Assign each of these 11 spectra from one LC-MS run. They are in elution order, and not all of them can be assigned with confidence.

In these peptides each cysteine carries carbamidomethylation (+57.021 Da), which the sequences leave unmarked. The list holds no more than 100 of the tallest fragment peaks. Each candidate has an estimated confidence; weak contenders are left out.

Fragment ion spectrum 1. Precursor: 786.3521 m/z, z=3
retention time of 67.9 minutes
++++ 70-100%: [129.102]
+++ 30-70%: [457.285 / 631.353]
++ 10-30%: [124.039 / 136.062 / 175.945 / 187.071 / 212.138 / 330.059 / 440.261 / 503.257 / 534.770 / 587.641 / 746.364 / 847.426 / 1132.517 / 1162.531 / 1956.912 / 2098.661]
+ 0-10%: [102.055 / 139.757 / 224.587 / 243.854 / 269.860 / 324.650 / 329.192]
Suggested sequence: KAVAEEDNGS[+79.9663]IGEETDSSPGRK with an M+1 precursor 0.55
Interpreted peaks: y1-H2O 129.102, y4 457.285, y6 631.353, y8 847.426, y4-NH3 440.261, y11 1162.531, imm(E) 102.055

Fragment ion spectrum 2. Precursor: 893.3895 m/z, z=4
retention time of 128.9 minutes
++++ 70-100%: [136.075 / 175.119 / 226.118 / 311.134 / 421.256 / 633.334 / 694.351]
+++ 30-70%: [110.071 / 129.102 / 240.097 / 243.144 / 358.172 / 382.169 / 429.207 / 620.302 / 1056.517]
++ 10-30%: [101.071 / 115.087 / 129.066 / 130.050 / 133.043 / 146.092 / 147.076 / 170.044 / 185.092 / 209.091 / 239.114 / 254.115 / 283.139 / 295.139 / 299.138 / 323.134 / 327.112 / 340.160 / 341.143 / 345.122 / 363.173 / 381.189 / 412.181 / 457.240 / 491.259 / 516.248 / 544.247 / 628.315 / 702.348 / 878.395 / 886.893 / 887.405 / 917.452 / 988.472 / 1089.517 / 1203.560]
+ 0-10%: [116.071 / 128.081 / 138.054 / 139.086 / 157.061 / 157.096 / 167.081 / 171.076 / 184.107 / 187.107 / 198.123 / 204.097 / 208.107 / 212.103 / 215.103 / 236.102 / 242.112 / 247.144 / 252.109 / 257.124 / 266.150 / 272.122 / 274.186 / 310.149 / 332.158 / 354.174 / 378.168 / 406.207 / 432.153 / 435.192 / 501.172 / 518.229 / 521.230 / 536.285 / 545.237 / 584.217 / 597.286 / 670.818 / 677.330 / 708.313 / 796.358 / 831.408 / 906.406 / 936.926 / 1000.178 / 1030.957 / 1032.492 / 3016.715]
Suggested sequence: NKDVYPSCSSTTASTVGNSSSHNTASQS[+79.9663]PDFVR with an M+2 precursor 0.80; NKDVYPSCSSTTASTVGNSSSHNTAS[+79.9663]QSPDFVR with an M+2 precursor 0.15
Positional isomers that this scan does not fully resolve.
Interpreted peaks for the leading candidate: y5 633.334, imm(Y) 136.075, b2-NH3 226.118, y1 175.119, y3 421.256, b5 620.302, imm(H) 110.071, b2 243.144, b3 358.172, y8-H3PO4 917.452, b4 457.240, b17(2+) 878.395, internal PSC-H2O 327.112, imm(Q) 101.071, y6-H3PO4 702.348, imm(C(cam)) 133.043, b3-NH3 341.143, b3-H2O 340.160, y17-H3PO4(2+) 886.893, internal PSC 345.122, y2 274.186, internal PSCS 432.153, internal DVY 378.168, y4 536.285, b3-NH3(2+) 171.076, y12-H3PO4(2+) 670.818

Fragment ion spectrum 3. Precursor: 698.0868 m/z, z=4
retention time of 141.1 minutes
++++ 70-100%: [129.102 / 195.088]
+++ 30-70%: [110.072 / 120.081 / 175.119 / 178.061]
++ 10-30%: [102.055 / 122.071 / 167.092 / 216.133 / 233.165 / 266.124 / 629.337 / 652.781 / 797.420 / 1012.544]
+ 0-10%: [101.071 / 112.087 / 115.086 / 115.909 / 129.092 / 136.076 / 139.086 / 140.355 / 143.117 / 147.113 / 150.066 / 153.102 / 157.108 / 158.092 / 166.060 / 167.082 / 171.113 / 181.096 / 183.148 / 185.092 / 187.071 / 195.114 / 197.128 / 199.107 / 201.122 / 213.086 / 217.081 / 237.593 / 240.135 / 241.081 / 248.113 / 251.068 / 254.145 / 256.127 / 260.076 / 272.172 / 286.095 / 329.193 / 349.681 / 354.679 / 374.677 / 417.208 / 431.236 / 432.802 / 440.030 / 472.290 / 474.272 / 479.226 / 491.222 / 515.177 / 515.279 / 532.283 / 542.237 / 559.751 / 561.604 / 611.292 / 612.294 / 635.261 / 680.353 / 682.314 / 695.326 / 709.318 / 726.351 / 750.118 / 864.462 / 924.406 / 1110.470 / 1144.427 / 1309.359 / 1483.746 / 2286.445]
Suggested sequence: GHAGNPRDPTDEGIFISKVS[+79.9663]PTGAAGR with an M+2 precursor 0.90
Interpreted peaks: b2 195.088, imm(F) 120.081, imm(H) 110.072, y1 175.119, y7 629.337, a2 167.092, y9-H3PO4 797.420, imm(E) 102.055, y11-H3PO4 1012.544, b13(2+) 652.781, internal SK 216.133, b3 266.124, b3-H2O 248.113, y1-NH3 158.092, imm(R-NH3) 112.087, y5 431.236, internal DP-CO 185.092, b11(2+) 559.751, y6 532.283, internal PT 199.107, internal GI 171.113, b14(2+) 709.318, internal EG 187.071, internal TD 217.081, internal PTG 256.127, internal IS 201.122, internal DP 213.086, internal PT-H2O 181.096, internal PRDPTD 682.314, y1-H2O 157.108, internal GI-CO 143.117, y14 1483.746, y8-H3PO4(2+) 349.681

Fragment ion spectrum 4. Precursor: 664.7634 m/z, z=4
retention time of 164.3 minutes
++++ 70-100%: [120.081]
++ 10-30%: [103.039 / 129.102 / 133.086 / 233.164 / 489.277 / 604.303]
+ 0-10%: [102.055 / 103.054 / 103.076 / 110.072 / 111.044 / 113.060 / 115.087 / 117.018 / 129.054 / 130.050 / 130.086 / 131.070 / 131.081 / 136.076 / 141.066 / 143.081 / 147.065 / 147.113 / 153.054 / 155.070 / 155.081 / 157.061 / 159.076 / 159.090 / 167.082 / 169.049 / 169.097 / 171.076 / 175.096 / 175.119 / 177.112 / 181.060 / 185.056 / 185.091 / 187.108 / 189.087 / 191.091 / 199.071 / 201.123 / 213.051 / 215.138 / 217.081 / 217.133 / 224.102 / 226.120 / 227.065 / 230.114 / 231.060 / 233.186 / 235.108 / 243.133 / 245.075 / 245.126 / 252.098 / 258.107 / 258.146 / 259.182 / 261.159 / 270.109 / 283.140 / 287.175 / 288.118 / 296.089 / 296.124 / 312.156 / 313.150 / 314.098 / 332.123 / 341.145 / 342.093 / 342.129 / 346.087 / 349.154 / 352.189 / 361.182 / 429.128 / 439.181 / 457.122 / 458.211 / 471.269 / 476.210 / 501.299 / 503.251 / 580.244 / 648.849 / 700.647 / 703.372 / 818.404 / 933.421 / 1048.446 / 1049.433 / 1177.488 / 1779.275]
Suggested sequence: FLESAAADFS[+79.9663]DEDEDDDVDGREK with an M+1 precursor 0.50; FLES[+79.9663]AAADFSDEDEDDDVDGREK with an M+1 precursor 0.35
Positional isomers that this scan does not fully resolve.
Interpreted peaks for the leading candidate: imm(F) 120.081, a2 233.164, y1-H2O 129.102, y4 489.277, y5 604.303, imm(E) 102.055, b2 261.159, internal ESA-H2O 270.109, y6 703.372, y7 818.404, internal SAA 230.114, y8 933.421, y1 147.113, y1-NH3 130.086, y9 1048.446, y10-H2O(2+) 580.244, internal AAD 258.107, y6(2+) 352.189, internal ESA 288.118, internal DDD 346.087, y2-H2O 258.146, y4-H2O 471.269, y10 1177.488, y8-H2O(2+) 458.211

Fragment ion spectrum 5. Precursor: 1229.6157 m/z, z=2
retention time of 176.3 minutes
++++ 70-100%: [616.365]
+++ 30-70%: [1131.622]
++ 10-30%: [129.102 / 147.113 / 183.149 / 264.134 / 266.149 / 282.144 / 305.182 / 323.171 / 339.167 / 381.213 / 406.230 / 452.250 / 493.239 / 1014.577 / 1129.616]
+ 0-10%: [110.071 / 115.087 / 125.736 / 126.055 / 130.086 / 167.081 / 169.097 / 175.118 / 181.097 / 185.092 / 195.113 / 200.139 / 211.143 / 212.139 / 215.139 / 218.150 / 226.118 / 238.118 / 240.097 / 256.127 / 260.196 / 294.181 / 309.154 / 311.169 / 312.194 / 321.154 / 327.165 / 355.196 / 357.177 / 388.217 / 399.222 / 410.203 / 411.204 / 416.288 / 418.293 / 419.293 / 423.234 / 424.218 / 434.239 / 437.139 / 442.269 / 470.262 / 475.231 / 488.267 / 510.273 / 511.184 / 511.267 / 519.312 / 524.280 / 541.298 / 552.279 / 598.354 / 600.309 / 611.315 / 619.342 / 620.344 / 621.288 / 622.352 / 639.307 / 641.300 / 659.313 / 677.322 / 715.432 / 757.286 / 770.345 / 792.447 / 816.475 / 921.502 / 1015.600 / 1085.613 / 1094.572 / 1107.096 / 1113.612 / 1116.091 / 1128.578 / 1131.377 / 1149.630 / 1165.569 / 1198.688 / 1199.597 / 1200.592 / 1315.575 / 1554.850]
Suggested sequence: GAPPAGTSPS[+79.9663]PGTTLAPTTVPITSAK with an M+1 precursor 0.65; GAPPAGTSPSPGTT[+79.9663]LAPTTVPITSAK with an M+1 precursor 0.15; GAPPAGTS[+79.9663]PSPGTTLAPTTVPITSAK with an M+1 precursor 0.10; GAPPAGTSPSPGT[+79.9663]TLAPTTVPITSAK with an M+1 precursor 0.05
Positional isomers that this scan does not fully resolve.
Interpreted peaks for the leading candidate: y6 616.365, y4 406.230, y10 1014.577, y3 305.182, internal APP 266.149, y1 147.113, y1-H2O 129.102, b4 323.171, y11 1085.613, internal PGTTL 470.262, y2 218.150, internal PTTV 399.222, b3 226.118, y6-H2O 598.354, y7 715.432, y1-NH3 130.086, internal PPAGT 424.218, internal PGT-H2O 238.118, y16 1554.850, y24-H3PO4(2+) 1116.091, a7 524.280, b7 552.279, y25(2+) 1200.592, internal PGTT 357.177, internal PAGT 327.165, y5 519.312, internal PGT 256.127, internal PGTTLA 541.298, y8 816.475, y4-H2O 388.217, b8-H2O 621.288, a8 611.315, y12 1198.688, b8 639.307, y2-H2O 200.139

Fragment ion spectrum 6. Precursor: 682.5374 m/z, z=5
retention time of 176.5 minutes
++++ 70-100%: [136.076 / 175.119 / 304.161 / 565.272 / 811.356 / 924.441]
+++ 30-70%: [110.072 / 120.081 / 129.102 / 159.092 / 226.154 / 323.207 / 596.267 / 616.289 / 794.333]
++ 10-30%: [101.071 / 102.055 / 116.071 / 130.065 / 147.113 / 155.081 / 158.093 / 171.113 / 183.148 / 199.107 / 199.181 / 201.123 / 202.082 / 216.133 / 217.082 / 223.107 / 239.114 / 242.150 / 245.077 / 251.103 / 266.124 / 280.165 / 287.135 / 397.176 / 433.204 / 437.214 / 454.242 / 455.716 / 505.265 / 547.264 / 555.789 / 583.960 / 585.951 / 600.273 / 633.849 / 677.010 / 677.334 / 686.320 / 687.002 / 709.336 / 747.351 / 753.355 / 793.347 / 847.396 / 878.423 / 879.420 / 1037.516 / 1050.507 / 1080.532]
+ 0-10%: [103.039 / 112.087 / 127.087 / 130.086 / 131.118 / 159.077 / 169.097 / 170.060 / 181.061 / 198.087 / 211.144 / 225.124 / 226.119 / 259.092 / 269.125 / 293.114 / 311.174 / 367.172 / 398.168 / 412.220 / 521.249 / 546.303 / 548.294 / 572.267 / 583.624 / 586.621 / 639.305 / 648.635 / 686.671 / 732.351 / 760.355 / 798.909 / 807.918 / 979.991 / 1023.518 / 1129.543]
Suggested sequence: TPTHQPPKPGS[+79.9663]PGRPACPLSNLLLQSYEER with an M+1 precursor 0.95
Interpreted peaks: y1 175.119, y7 924.441, b5 565.272, y6 811.356, imm(Y) 136.076, y2 304.161, b17(3+) 616.289, imm(H) 110.072, y6-NH3 794.333, internal PPK 323.207, y4 596.267, internal PK 226.154, y6-H2O(2+) 397.176, internal HQ 266.124, internal PL-CO 183.148, b11-H3PO4(2+) 555.789, internal PG 155.081, y1-NH3 158.093, b21(3+) 753.355, b4 437.214, y6-H2O 793.347, y3 433.204, b21-H3PO4(2+) 1080.532, internal LS 201.123, internal SY-CO 223.107, b5-H2O 547.264, imm(Q) 101.071, a2 171.113, b2 199.107, y8 1037.516, internal SY 251.103, internal SN 202.082, imm(E) 102.055, internal LQ 242.150, y2-NH3 287.135, internal TH 239.114, internal THQ 367.172, internal YE 293.114, internal PL 211.144, internal QP 226.119, internal PG-CO 127.087, b18(3+) 648.635, y17(2+) 1023.518, internal EE 259.092, internal PGRPAC 639.305, internal PA 169.097, internal PLSN 412.220, imm(R-NH3) 112.087

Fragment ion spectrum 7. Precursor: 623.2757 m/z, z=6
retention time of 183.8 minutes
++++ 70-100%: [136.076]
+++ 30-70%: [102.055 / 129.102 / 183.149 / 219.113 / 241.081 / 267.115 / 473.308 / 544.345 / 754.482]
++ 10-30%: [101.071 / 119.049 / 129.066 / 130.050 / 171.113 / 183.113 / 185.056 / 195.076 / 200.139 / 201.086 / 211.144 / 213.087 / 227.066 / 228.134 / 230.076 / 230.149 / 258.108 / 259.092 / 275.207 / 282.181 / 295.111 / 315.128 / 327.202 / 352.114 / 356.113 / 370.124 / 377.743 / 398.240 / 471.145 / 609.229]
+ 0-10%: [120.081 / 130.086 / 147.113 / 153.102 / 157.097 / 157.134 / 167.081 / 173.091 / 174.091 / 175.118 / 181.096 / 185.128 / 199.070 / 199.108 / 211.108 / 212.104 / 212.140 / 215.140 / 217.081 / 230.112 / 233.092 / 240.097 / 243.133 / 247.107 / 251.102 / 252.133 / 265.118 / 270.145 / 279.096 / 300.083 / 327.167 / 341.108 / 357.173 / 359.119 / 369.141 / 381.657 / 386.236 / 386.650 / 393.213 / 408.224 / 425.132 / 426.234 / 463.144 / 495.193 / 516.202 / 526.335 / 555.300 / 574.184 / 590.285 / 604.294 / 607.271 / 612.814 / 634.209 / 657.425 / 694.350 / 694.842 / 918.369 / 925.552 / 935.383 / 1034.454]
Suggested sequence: YMAENPTAGVVQEEEEDNLEYDS[+79.9663]DGNPIAPTKK with an M+1 precursor 0.85
Interpreted peaks: imm(Y) 136.076, imm(E) 102.055, y4 473.308, y1-H2O 129.102, y5 544.345, a2 267.115, y7 754.482, internal AGV 228.134, imm(Q) 101.071, internal VVQ 327.202, internal AEN 315.128, b2 295.111, y2 275.207, b5 609.229, internal APTK 398.240, y7(2+) 377.743, internal PIA 282.181, y12-H3PO4(2+) 612.814, internal EDN-H2O 341.108, internal PTAGV 426.234, y11-H3PO4(2+) 555.300, b9 935.383, y1 147.113, b10 1034.454, y13-H3PO4(2+) 694.350, y9 925.552, y1-NH3 130.086, y6 657.425, internal EDN 359.119, internal TAG 230.112, y5-H2O 526.335, internal PTAG 327.167, internal PTA 270.145, y11(2+) 604.294, internal TAG-H2O 212.104, b9-NH3 918.369, internal PTA-H2O 252.133, b4 495.193

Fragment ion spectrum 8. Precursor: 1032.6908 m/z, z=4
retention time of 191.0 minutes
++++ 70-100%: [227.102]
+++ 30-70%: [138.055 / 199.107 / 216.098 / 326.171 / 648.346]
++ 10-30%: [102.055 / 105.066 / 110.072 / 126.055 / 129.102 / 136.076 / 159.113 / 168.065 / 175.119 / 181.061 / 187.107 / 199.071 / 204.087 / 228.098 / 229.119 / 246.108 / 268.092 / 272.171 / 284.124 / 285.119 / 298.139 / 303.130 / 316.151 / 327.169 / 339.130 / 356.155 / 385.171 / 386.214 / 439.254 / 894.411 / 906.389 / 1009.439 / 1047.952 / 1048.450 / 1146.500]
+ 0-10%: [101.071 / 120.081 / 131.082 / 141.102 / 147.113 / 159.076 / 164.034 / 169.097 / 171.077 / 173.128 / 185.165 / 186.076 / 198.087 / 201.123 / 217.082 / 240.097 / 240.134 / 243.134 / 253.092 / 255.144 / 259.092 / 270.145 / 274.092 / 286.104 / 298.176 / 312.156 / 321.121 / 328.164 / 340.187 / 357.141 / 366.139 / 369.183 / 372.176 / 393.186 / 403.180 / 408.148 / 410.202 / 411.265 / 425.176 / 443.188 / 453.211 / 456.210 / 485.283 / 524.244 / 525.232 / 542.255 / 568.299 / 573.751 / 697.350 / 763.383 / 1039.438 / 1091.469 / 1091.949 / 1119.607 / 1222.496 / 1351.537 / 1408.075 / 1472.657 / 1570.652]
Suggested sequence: SQSASVESIPEVLEECTSPADHSDS[+79.9663]ASVHDMDYVNPR with an M+2 precursor 0.40; SQSASVESIPEVLEECTSPADHSDSAS[+79.9663]VHDMDYVNPR with an M+2 precursor 0.40; SQSASVESIPEVLEECTSPADHS[+79.9663]DSASVHDMDYVNPR with an M+2 precursor 0.10
Positional isomers that this scan does not fully resolve.
Interpreted peaks for the leading candidate: internal PEV 326.171, b2 216.098, y5 648.346, y2 272.171, b3-H2O 285.119, imm(H) 110.072, b2-NH3 199.071, y7 894.411, y19-H3PO4(2+) M+1 1048.450, y8 1009.439, b4-H2O 356.155, internal SAS-H2O 228.098, b3 303.130, y9 1146.500, internal SVE-H2O 298.139, internal IPEV 439.254, y3 386.214, y16-H3PO4(2+) 906.389, internal SVE 316.151, y19-H3PO4(2+) 1047.952, y1 175.119, imm(Y) 136.076, internal PAD 284.124, imm(E) 102.055, internal SAS 246.108, y2-NH3 255.144, internal PEVLE 568.299, b2-H2O 198.087, y3-NH3 369.183, y13-H3PO4 1472.657, y9(2+) 573.751, internal SIP 298.176, b5-H2O 443.188, y20-H3PO4(2+) 1091.469, y4 485.283, imm(Q) 101.071, b3-NH3 286.104, internal IPE 340.187, internal SVES 403.180, b6-H2O 542.255, b4-NH3 357.141, internal LEE 372.176

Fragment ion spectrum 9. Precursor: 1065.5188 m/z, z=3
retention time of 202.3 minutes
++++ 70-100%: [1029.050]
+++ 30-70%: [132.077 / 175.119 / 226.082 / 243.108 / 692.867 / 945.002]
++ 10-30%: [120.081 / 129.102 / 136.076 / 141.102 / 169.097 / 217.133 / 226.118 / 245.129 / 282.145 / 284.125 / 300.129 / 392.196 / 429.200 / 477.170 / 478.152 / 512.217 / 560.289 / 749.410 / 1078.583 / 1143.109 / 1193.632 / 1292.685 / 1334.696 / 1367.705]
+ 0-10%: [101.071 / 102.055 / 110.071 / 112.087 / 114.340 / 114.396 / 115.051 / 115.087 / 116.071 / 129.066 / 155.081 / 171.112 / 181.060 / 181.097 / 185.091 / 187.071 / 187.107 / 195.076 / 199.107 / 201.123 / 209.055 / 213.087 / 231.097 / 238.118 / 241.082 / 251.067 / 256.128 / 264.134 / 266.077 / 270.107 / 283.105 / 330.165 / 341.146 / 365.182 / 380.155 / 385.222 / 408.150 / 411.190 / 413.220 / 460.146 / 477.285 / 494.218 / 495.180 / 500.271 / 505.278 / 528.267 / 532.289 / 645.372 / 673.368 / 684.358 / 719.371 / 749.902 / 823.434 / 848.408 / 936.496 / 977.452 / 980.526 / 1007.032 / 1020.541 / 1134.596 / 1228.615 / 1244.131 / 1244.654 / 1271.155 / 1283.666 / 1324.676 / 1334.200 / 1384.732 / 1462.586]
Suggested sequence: NQGET[+79.9663]PTTEVPAPFFLPASLSANNTPTRR with an M+1 precursor 0.95
Interpreted peaks: y19(2+) 1029.050, b2 243.108, y13(2+) 692.867, y1 175.119, y17(2+) 945.002, b2-NH3 226.082, y20(2+) 1078.583, internal PFF 392.196, imm(F) 120.081, y24(2+) 1292.685, internal PF 245.129, y13-NH3 1367.705, internal PA 169.097, internal PTTE 429.200, y25-H3PO4(2+) M+1 1334.696, y21(2+) 1143.109, y22(2+) 1193.632, internal PF-CO 217.133, b3 300.129, b5-H3PO4 512.217, internal PAPFF 560.289, y14(2+) 749.410, internal PA-CO 141.102, internal PT-H2O 181.097, internal TE 231.097, internal PAPFFL 673.368, internal PT 199.107, y18(2+) 980.526, imm(E) 102.055, y25-H3PO4(2+) 1334.200, b3-NH3 283.105, internal PFFL 505.278, y19-NH3(2+) 1020.541, internal PTTEV 528.267, y21-NH3(2+) 1134.596, y13 1384.732, y13-NH3(2+) 684.358, imm(R-NH3) 112.087, internal PAPF 413.220, internal SL 201.123, y17-NH3(2+) 936.496, internal TE-H2O 213.087, y24-H2O(2+) 1283.666, internal PAS 256.128, imm(Q) 101.071, internal TEV 330.165, internal GE 187.071, internal PAS-H2O 238.118, internal PT-CO 171.112

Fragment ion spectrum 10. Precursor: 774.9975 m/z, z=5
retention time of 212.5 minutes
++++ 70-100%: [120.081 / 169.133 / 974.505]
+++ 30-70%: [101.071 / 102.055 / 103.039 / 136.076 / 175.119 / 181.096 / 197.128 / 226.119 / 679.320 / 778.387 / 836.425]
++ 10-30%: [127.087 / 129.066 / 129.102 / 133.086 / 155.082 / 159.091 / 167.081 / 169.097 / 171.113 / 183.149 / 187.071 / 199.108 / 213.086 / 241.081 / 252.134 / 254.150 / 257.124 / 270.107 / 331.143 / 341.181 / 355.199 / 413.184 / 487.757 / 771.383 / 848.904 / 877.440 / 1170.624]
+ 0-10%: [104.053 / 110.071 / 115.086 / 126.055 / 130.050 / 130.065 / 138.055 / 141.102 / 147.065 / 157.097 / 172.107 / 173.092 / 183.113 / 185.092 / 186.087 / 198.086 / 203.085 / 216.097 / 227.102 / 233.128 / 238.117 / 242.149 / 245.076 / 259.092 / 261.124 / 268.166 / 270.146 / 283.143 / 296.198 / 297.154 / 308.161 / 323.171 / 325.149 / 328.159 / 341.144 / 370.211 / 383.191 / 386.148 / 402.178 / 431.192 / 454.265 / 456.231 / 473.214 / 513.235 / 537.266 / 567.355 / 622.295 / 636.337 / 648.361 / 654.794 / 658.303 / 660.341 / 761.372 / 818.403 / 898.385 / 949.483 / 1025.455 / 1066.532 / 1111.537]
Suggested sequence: AMQAAGQIPATALLPTMT[+79.9663]PDGLAVTPTPVPVVGSQMTR with an M+2 precursor 0.35; AMQAAGQIPATALLPTMTPDGLAVT[+79.9663]PTPVPVVGSQMTR with an M+2 precursor 0.25; AMQAAGQIPAT[+79.9663]ALLPTMTPDGLAVTPTPVPVVGSQMTR with an M+2 precursor 0.20; AMQAAGQIPATALLPT[+79.9663]MTPDGLAVTPTPVPVVGSQMTR with an M+2 precursor 0.10
Positional isomers that this scan does not fully resolve.
Interpreted peaks for the leading candidate: y9 974.505, y7 778.387, y6 679.320, y1 175.119, imm(Q) 101.071, b8 771.383, internal PAT-H2O 252.134, b3 331.143, y9(2+) 487.757, y11 1170.624, internal PDG 270.107, internal PATA 341.181, internal AGQ 257.124, y8 877.440, y12(2+) 636.337, y5 622.295, internal PATAL 454.265, internal PAT 270.146, b2 203.085, imm(M) 104.053, internal QAAG 328.159, b5 473.214, internal PDGL 383.191, b7 658.303, b12 1111.537, internal GLA 242.149, y7-NH3 761.372, b4 402.178, internal VPV 296.198

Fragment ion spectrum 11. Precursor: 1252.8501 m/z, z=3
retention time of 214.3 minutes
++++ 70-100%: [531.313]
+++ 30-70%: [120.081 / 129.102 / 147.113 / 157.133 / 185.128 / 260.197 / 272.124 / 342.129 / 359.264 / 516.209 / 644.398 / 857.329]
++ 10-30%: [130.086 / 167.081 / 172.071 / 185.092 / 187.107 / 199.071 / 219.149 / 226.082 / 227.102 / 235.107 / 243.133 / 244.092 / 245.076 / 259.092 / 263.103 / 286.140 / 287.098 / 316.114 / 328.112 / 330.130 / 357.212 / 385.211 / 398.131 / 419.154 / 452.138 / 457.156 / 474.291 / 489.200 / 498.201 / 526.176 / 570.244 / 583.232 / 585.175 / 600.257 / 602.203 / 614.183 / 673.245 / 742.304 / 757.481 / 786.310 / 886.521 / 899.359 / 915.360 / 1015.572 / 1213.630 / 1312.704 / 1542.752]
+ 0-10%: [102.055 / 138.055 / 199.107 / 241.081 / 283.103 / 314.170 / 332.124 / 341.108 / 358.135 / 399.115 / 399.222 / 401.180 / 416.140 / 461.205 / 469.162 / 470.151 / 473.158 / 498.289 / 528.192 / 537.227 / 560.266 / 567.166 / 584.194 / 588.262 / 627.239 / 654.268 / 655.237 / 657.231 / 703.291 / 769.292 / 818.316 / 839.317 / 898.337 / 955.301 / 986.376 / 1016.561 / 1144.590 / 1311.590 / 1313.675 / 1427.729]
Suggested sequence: ALENGDADEPSFS[+79.9663]DPEDFVDDVS[+79.9663]EEELLGDVLK with an M+1 precursor 0.50; ALENGDADEPS[+79.9663]FSDPEDFVDDVS[+79.9663]EEELLGDVLK with an M+1 precursor 0.45
Positional isomers that this scan does not fully resolve.
Interpreted peaks for the leading candidate: y5 531.313, internal DEP 342.129, imm(F) 120.081, a2 157.133, y1 147.113, y2 260.197, b2 185.128, y6 644.398, y3 359.264, y1-H2O 129.102, internal GDV 272.124, y1-NH3 130.086, internal PSFS[+79.9663]D 614.183, internal EP 227.102, y7 757.481, internal DPED 457.156, y4 474.291, y11-H3PO4 1213.630, internal PS 185.092, y14-H3PO4 1542.752, internal SF 235.107, internal EN 244.092, y8 886.521, internal EN-H2O 226.082, internal PEDF 489.200, b9 915.360, internal LGD 286.140, internal PS-H2O 167.081, y12-H3PO4 1312.704, y9 1015.572, internal LE 243.133, internal DF 263.103, b6-NH3 583.232, internal DE 245.076, internal NG 172.071, internal NGD 287.098, internal VDD 330.130, internal ADE 316.114, internal EE 259.092, b6 600.257, imm(E) 102.055, internal EPSF 461.205, y13-H3PO4 1427.729, b3 314.170, internal EE-H2O 241.081, internal ENGD 416.140, y10 1144.590, internal PEDFV 588.262, b7-NH3 654.268, b9-NH3 898.337, internal PEDFVD 703.291, b8-NH3 769.292, internal EP-CO 199.107, internal LLGD 399.222, y11 1311.590, internal NGDA 358.135

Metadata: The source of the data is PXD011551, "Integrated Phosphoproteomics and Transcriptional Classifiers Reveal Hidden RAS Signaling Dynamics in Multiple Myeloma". This sample is of Homo sapiens origin. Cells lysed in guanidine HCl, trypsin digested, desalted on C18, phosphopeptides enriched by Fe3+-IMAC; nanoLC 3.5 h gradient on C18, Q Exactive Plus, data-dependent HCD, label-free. Recorded for this sample: health: multiple myeloma; strain: MM.1S; extract: phosphopeptide enrichment (Fe3+-IMAC). For digestion, trypsin was used. Fragmentation by HCD; spectra measured on Q Exactive Plus.